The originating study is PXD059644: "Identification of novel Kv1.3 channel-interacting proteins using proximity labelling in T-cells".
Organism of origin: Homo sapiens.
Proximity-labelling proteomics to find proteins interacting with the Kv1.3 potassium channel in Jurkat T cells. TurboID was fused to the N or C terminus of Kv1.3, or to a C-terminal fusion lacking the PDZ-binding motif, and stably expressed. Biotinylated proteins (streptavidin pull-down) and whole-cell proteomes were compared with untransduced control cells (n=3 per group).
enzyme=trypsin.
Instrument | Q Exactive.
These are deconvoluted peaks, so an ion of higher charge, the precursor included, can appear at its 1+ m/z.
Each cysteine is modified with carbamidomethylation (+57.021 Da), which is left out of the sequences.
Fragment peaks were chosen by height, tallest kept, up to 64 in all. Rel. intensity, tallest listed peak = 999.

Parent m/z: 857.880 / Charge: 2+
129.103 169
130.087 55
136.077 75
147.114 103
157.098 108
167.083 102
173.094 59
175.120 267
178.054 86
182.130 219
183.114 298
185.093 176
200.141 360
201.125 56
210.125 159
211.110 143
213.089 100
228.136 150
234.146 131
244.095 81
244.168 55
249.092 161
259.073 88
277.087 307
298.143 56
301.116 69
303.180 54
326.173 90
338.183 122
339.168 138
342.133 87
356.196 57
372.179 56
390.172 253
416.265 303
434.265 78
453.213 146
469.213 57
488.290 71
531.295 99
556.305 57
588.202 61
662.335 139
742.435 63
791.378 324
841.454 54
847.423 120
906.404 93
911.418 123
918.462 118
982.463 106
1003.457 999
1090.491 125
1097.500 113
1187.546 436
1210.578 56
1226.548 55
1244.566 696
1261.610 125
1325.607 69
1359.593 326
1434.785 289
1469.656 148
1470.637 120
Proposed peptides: {"M(ox)EIDDLASNM(ox)ETVSK": "confident"}
Elemental formula: C68H115N17O30S2
Explained intensity: 21%
Bond coverage: 8 of 14
Protein: Myosin-1 (MYH1, P12882)
Residues the ladder does not order: M1-E2, D5-L6, S8-E11, T12-V13
Annotation:
129.103 169 [y1-H2O+]
130.087 55 [y1-NH3+]
136.077 75 [?]
147.114 103 [y1+]
157.098 108 [?]
167.083 102 [?]
173.094 59 [?]
175.120 267 [?]
178.054 86 [?]
182.130 219 [?]
183.114 298 [?]
185.093 176 [?]
200.141 360 [?]
201.125 56 [?]
210.125 159 [?]
211.110 143 [?]
213.089 100 [b2-CH4SO+]
228.136 150 [?]
234.146 131 [y2+]
244.095 81 [?]
244.168 55 [?]
249.092 161 [a2+]
259.073 88 [b2-H2O+]
277.087 307 [b2+]
298.143 56 [?]
301.116 69 [?]
303.180 54 [?]
326.173 90 [b3-CH4SO+]
338.183 122 [?]
339.168 138 [?]
342.133 87 [?]
356.196 57 [?]
372.179 56 [?]
390.172 253 [b3+]
416.265 303 [?]
434.265 78 [y4+]
453.213 146 [?]
469.213 57 [?]
488.290 71 [?]
531.295 99 [?]
556.305 57 [?]
588.202 61 [?]
662.335 139 [?]
742.435 63 [?]
791.378 324 [?]
841.454 54 [?]
847.423 120 [y8-CH4SO+]
906.404 93 [?]
911.418 123 [y8+]
918.462 118 [y9-CH4SO+]
982.463 106 [y9+]
1003.457 999 [?]
1090.491 125 [?]
1097.500 113 [?]
1187.546 436 [?]
1210.578 56 [y11+]
1226.548 55 [?]
1244.566 696 [?]
1261.610 125 [?]
1325.607 69 [y12+]
1359.593 326 [?]
1434.785 289 [?]
1469.656 148 [?]
1470.637 120 [?]